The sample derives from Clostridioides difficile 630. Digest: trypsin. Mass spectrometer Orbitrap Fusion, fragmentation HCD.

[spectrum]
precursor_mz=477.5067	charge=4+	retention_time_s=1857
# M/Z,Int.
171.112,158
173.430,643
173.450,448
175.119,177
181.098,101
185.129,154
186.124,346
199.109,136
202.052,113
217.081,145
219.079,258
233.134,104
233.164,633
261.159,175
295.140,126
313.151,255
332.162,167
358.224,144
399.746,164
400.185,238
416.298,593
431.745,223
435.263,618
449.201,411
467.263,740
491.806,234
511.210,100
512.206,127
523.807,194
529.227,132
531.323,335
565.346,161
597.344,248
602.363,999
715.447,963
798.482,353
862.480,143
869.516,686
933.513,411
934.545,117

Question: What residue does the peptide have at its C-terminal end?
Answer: Arginine, symbol R.

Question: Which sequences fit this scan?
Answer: GKPTNSEFIAM[Oxidation]IADKLR [high, 99%]

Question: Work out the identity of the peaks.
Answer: {"internal PT-28": 171.112, "y1": 175.119, "internal PT-18": 181.098, "internal IA": 185.129, "b2": 186.124, "internal PT": 199.109, "internal SE": 217.081, "internal AM[Oxidation]": 219.079, "internal FI-28": 233.164, "internal FI": 261.159, "internal PTN-18": 295.140, "internal PTN": 313.151, "internal IAM[Oxidation]": 332.162, "y6^2": 358.224, "y7-64^2": 399.746, "internal PTNS": 400.185, "y3": 416.298, "y7^2": 431.745, "y8-64^2": 435.263, "y8^2": 467.263, "y9-64^2": 491.806, "y9^2": 523.807, "internal PTNSE": 529.227, "y4": 531.323, "y10^2": 597.344, "y5": 602.363, "y6": 715.447, "y7-64": 798.482, "y7": 862.480, "y8-64": 869.516, "y8": 933.513}

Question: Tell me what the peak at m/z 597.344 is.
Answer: The peak at m/z 597.344 belongs to y10^2, i.e. the last 10 residues (FIAMIADKLR), charge 2+.

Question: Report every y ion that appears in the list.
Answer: y1, y3, y4, y5, y6, y7, y8, y9 and y10.

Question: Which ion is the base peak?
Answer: Peak m/z 602.363 -> y5: the last 5 residues (ADKLR), charge 1+.